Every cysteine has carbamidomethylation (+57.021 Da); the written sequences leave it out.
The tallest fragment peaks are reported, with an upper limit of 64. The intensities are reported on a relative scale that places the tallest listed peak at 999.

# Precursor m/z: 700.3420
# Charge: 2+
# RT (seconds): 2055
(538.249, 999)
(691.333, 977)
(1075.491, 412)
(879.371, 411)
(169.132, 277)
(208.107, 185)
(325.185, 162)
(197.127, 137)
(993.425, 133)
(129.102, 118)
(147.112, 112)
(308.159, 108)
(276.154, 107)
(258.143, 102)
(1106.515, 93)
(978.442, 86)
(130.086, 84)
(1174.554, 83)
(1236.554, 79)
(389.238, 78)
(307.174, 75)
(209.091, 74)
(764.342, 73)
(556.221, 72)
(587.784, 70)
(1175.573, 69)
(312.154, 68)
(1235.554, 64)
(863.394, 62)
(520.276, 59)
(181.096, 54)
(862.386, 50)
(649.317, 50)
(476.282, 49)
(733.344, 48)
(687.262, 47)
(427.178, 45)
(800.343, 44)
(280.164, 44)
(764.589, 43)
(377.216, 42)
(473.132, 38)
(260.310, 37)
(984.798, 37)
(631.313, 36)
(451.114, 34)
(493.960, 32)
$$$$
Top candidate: QPVPVDDEMLEK
ID confidence: secure
Mods: none
Theoretical neutral mass: 1398.6701 Da
Precursor mass error: -0.5 ppm
Intensity explained: 91%
Backbone bonds with an ion: 10 of 11
Neutral mass: 1398.669 Da
Order not fixed by the main ion series: Q1-P2
Peak labels:
538.25 → y9^2
691.33 → precursor-18^2
1075.49 → y9
879.37 → y7
169.13 → int. PV-28
208.11 → b2-18
325.19 → b3
197.13 → int. PV
993.43 → b9-18
129.10 → y1-18
147.11 → y1
308.16 → b3-17
276.15 → y2
258.14 → y2-18
1106.52 → b10-18
978.44 → y8
130.09 → y1-17
1174.55 → y10
1236.55 → b11-18 M+1
389.24 → y3
307.17 → b3-18
209.09 → b2-17
764.34 → y6
556.22 → int. PVDDE
587.78 → y10^2
312.15 → int. PVD
1235.55 → b11-18
520.28 → y4
862.39 → b8-18
649.32 → y5
733.34 → b7-18
687.26 → int. PVDDEM
427.18 → int. PVDD
631.31 → y5-18

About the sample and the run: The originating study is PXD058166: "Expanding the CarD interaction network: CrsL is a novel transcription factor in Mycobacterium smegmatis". Sample species: Mycolicibacterium smegmatis. Anti-FLAG M2 resin immunoprecipitation from lysates, elution with 3x FLAG peptide, tryptic digestion; nanoLC on Acclaim PepMap100 50 cm column coupled to Orbitrap Fusion Lumos, label-free. The sample: material: cells; genotype: ApeB-FLAG; treatment: anhydrotetracycline induction; dose: 10 ng/mL anhydrotetracycline; time: stationary phase (24 h); medium: Middlebrook 7H9 with 0.2% glycerol and 0.05% Tween 80; extract: anti-FLAG immunoprecipitation eluate. For digestion, trypsin was used. Peptides were fragmented with HCD and the spectra were recorded on Orbitrap Fusion Lumos.